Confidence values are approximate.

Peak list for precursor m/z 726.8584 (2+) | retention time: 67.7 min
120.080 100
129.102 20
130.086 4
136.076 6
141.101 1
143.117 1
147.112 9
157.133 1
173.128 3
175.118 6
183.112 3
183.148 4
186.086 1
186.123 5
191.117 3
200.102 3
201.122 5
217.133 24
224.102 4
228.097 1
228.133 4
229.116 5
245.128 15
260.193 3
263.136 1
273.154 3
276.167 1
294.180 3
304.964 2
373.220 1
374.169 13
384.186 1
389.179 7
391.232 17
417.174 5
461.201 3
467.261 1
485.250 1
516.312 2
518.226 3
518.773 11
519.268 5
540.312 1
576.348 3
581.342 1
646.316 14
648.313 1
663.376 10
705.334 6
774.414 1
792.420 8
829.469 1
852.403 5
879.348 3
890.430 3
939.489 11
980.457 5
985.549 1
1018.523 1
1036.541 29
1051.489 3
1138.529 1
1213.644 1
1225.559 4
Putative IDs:
* [-17.0265]-QSAFPFESGKPFK (prob. 99%)
Modifications: cyclisation to pyroglutamate on the N-terminus; Calculated monoisotopic mass: 1451.7085 Da; Precursor mass error: -4.3 ppm; Share of listed intensity explained: 75%; Backbone bonds with an ion: 8 of 12; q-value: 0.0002; Protein: Galectin-3 (Lgals3, P16110); Protein positions: 201-213; Protein's organism: Mus musculus
Peaks accounted for:
120.080  imm F
129.102  y1-18
130.086  y1-17
147.112  y1
186.123  internal GK
217.133  internal FP-28
245.128  internal FP
273.154  internal SGK
276.167  y2-18
294.180  y2
373.220  y3-18
374.169  internal PFE
389.179  a4
391.232  y3
417.174  b4
461.201  internal PFES
518.773  y9^2
576.348  y5
646.316  internal PFESGK
663.376  y6
774.414  y7-18
792.420  y7
939.489  y8
1018.523  y9-18
1036.541  y9

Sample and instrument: The biological source of the sample is Mus musculus. Conditions of this sample: material: male germ cells; fraction: fraction 5. The enzyme used for digestion was trypsin. The instrument in this experiment was Q Exactive HF; ions were fragmented by HCD.